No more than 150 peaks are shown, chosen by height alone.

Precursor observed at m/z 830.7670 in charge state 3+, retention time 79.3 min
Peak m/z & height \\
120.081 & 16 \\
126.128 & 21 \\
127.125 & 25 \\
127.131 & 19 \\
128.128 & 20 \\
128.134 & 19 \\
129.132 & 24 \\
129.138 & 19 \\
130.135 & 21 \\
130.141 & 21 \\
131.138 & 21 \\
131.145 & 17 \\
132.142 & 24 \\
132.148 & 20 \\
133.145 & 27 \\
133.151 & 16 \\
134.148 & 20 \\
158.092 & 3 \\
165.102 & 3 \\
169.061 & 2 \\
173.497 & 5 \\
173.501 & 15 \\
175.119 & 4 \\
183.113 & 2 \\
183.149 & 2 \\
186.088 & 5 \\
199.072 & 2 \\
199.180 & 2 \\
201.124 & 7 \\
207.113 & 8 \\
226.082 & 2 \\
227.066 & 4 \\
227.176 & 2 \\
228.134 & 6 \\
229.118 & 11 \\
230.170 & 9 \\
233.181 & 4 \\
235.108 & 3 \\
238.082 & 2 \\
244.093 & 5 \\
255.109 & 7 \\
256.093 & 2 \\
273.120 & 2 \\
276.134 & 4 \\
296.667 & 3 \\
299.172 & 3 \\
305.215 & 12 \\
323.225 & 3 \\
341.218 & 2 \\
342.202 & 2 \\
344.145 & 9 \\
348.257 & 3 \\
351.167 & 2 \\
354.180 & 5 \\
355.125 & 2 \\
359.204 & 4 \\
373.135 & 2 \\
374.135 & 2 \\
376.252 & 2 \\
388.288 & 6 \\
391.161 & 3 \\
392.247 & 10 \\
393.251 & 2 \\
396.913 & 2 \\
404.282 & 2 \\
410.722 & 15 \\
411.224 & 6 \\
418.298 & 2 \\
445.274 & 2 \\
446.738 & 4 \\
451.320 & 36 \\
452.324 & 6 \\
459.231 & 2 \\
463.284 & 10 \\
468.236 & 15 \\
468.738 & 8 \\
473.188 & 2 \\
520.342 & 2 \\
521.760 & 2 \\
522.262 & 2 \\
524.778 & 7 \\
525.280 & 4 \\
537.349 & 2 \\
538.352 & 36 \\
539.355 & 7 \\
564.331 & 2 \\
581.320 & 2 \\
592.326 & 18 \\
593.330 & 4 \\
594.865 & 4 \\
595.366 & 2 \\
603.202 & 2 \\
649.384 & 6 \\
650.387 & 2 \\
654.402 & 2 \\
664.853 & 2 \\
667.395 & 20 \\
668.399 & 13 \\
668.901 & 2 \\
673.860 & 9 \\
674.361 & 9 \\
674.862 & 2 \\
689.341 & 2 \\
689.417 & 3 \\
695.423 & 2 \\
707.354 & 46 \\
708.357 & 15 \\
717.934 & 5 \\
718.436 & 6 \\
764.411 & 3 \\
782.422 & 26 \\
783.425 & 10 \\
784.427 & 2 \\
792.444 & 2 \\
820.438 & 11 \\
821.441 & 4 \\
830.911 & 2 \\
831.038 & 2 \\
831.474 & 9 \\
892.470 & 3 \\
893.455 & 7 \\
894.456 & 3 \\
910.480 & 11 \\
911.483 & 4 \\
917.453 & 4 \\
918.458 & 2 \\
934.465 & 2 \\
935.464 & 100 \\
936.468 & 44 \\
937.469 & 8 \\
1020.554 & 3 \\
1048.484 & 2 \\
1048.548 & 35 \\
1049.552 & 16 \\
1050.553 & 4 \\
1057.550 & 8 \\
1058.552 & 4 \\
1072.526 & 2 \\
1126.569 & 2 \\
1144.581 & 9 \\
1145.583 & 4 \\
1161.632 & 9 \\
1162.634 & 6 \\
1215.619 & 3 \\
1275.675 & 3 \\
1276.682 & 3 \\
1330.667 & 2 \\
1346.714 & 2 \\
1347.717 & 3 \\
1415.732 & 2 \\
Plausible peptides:
- [TMTpro]-SAEDLDLLNASFQDESK[TMTpro] (confident)
PTMs: a TMTpro tag on the N-terminus and a TMTpro tag on K17; Chemical formula: C95[13C]14H174N22[15N]4O39; Mass error: +0.4 ppm; Explained intensity: 82%; Bond coverage: 16 of 16; Protein match: Synaptojanin-1 (Synj1, Q62910); Location: 820-836
Annotation: 120.081 -> immonium F, 126.128 -> reporter, 127.125 -> reporter, 127.131 -> reporter, 128.128 -> reporter, 128.134 -> reporter, 129.132 -> reporter, 129.138 -> reporter, 130.135 -> reporter, 130.141 -> reporter, 131.138 -> reporter, 131.145 -> reporter, 132.142 -> reporter, 132.148 -> reporter, 133.145 -> reporter, 133.151 -> reporter, 134.148 -> reporter, 158.092 -> NA-28 internal, 186.088 -> NA internal, 199.180 -> LL-28 internal, 201.124 -> DL-28 internal, 207.113 -> SF-28 internal, 227.176 -> LL internal, 228.134 -> LN internal, 229.118 -> DL internal, 235.108 -> SF internal, 244.093 -> QD internal, 255.109 -> NAS-18 internal, 273.120 -> NAS internal, 276.134 -> FQ internal, 299.172 -> LNA internal, 305.215 -> tag ion, 341.218 -> LLN internal, 342.202 -> LDL internal, 344.145 -> DLD internal, 355.125 -> QDE-18 internal, 373.135 -> QDE internal, 391.161 -> FQD internal, 392.247 -> b(1), 393.251 -> b(1) 13C, 445.274 -> b(2)-18, 446.738 -> y(5)-18^2+, 451.320 -> y(1), 452.324 -> y(1) 13C, 463.284 -> b(2), 473.188 -> EDLD internal, 520.342 -> y(2)-18, 538.352 -> y(2), 539.355 -> y(2) 13C, 564.331 -> a(3), 592.326 -> b(3), 593.330 -> b(3) 13C, 649.384 -> y(3)-18, 650.387 -> y(3)-18 13C, 667.395 -> y(3), 668.399 -> y(3) 13C, 689.341 -> b(4)-18, 707.354 -> b(4), 708.357 -> b(4) 13C, 764.411 -> y(4)-18, 782.422 -> y(4), 783.425 -> y(4) 13C, 784.427 -> y(4) 13C2, 792.444 -> a(5), 820.438 -> b(5), 821.441 -> b(5) 13C, 892.470 -> y(13)^2+, 893.455 -> y(5)-17, 894.456 -> y(5)-17 13C, 910.480 -> y(5), 911.483 -> y(5) 13C, 917.453 -> b(6)-18, 918.458 -> b(6)-18 13C, 935.464 -> b(6), 936.468 -> b(6) 13C, 937.469 -> b(6) 13C2, 1020.554 -> a(7), 1048.548 -> b(7), 1049.552 -> b(7) 13C, 1050.553 -> b(7) 13C2, 1057.550 -> y(6), 1058.552 -> y(6) 13C, 1126.569 -> y(7)-18, 1144.581 -> y(7), 1145.583 -> y(7) 13C, 1161.632 -> b(8), 1162.634 -> b(8) 13C, 1215.619 -> y(8), 1275.675 -> b(9), 1276.682 -> b(9) 13C, 1346.714 -> b(10), 1347.717 -> b(10) 13C, 1415.732 -> b(11)-18

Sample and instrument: Taxonomy: Rattus norvegicus. Experimental condition: material: whole brain. Peptides were produced with trypsin as the protease. The fragmentation method was HCD, and the measurements were made on Orbitrap Fusion.